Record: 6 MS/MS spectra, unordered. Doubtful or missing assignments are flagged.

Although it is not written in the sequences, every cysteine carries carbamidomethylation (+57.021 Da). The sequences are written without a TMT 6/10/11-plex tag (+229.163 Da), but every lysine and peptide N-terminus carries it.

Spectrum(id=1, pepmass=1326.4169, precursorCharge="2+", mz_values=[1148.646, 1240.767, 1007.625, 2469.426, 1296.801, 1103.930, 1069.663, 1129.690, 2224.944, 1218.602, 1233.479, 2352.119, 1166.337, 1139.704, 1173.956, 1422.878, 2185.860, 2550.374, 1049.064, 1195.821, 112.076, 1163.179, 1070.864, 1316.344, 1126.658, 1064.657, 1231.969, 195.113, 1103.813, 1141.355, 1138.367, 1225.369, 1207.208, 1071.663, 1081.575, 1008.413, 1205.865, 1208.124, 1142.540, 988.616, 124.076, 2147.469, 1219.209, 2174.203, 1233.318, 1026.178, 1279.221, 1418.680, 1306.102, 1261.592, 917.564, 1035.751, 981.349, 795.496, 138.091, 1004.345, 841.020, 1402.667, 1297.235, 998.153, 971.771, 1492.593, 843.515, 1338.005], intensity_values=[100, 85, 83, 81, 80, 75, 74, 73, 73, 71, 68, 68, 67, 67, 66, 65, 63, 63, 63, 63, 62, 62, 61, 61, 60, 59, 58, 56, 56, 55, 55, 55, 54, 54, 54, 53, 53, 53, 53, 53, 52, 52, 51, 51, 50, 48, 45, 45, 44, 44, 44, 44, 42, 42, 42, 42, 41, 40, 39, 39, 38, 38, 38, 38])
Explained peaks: none made
Peptide call: none found

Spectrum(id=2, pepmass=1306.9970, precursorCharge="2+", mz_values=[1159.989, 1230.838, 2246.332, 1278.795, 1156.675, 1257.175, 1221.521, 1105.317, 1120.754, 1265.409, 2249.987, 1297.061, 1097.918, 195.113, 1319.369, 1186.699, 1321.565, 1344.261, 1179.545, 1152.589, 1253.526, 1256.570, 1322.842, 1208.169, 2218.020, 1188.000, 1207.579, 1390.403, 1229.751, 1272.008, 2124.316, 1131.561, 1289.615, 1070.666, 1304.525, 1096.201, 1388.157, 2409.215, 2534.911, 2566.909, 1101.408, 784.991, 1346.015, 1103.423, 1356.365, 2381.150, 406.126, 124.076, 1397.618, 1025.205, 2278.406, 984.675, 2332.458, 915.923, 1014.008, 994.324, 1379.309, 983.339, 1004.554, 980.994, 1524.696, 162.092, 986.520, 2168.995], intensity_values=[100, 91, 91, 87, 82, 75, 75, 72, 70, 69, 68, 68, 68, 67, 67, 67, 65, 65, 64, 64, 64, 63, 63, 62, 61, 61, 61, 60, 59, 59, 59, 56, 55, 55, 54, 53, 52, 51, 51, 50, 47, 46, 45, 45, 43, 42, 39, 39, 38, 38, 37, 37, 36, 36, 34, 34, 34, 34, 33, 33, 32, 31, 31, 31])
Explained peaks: none made
Peptide call: not identified

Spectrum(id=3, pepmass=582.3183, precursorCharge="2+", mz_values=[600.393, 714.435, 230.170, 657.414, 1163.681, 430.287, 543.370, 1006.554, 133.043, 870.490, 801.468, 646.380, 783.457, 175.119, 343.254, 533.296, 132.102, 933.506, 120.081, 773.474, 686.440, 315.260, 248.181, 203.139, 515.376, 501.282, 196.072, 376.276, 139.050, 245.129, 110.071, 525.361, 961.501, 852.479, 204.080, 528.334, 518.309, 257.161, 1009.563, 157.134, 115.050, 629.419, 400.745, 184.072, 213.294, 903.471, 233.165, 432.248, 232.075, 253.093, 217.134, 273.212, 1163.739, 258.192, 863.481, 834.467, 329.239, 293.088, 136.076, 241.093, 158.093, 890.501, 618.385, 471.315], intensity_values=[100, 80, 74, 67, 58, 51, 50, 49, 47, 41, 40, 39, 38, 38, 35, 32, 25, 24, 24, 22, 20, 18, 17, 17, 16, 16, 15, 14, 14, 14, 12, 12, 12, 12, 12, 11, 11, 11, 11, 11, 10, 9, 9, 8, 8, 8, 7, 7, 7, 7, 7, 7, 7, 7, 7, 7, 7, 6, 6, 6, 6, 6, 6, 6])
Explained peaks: none made
Peptide call: unknown

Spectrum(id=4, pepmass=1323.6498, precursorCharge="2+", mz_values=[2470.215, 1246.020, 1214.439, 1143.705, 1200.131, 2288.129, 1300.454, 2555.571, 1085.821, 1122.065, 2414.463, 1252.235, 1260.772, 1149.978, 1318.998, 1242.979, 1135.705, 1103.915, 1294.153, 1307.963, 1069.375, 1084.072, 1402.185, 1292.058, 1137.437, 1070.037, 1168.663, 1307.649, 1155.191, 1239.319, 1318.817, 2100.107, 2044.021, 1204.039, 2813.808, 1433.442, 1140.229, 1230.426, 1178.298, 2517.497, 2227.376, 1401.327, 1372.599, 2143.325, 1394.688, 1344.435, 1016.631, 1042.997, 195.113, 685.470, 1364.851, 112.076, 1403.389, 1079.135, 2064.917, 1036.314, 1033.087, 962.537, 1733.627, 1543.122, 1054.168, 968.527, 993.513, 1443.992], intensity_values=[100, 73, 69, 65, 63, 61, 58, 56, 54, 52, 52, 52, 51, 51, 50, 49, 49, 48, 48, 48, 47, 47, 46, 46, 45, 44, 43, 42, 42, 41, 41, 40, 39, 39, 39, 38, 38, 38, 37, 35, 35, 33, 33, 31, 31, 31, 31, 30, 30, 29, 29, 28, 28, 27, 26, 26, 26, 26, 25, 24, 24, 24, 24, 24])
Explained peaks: none made
Peptide call: no confident match

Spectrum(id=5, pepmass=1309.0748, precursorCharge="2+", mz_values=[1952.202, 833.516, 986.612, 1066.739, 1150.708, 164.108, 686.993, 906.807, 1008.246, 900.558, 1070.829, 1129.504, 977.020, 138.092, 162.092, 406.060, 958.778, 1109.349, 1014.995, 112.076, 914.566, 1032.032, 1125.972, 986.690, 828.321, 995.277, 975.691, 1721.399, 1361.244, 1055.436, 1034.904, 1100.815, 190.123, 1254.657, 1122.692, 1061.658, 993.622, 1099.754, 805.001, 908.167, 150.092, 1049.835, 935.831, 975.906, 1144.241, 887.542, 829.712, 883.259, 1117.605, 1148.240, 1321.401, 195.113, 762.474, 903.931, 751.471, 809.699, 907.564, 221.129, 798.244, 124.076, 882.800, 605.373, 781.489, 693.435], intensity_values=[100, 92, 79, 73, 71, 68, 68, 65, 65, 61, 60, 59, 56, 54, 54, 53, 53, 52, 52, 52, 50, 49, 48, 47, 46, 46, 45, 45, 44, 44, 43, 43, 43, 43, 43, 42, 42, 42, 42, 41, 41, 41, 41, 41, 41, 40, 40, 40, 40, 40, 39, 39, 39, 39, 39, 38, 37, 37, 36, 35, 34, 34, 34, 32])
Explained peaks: none made
Peptide call: no reliable match

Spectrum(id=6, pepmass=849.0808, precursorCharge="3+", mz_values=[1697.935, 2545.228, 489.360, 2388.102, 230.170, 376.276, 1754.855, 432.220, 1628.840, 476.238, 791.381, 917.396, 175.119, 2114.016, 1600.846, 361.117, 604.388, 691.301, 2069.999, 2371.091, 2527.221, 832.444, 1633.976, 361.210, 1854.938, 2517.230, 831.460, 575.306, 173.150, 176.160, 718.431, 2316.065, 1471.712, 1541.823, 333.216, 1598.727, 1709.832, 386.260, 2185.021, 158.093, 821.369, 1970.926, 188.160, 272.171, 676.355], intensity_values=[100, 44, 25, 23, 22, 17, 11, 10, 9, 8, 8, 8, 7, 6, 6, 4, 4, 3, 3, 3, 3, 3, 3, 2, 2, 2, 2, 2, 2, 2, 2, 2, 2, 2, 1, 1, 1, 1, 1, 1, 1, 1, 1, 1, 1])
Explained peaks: none made
Peptide call: not identified

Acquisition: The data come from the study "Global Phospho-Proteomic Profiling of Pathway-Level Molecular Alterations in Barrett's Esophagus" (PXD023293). The sample was taken from Homo sapiens. Digestion of the proteins employed trypsin. Source instrument: Q Exactive HF-X. These are deconvoluted peaks, so an ion of higher charge, the precursor included, can appear at its 1+ m/z.